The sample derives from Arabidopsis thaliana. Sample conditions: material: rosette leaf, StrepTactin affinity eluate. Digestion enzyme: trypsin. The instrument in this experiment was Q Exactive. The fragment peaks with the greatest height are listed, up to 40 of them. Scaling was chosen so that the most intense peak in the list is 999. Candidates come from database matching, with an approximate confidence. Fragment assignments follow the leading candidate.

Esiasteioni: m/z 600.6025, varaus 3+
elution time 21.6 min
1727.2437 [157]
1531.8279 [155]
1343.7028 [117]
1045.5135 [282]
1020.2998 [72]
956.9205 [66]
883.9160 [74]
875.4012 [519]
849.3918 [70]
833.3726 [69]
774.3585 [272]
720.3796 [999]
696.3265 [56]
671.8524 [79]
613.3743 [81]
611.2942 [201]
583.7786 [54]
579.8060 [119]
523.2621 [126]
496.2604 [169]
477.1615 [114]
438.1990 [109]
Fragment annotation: y4 = 496.26; y5 +D = 611.29; y6 +Y = 774.36; y7 +T = 875.40; y7^2+ = 438.20; y9 +GI = 1045.51; y9^2+ = 523.26; y10^2+ +L = 579.81; b4-18 = 477.16
Ranking:
1. ESYDM(ox)LGITYDSHPR (90%)
Formula: C77H114N20O28S; Theoretical neutral mass: 1798.7832 Da; Explained intensity: 48%; Bonds covered: 6 of 14; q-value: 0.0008; Precursor neutral mass: 1798.786 Da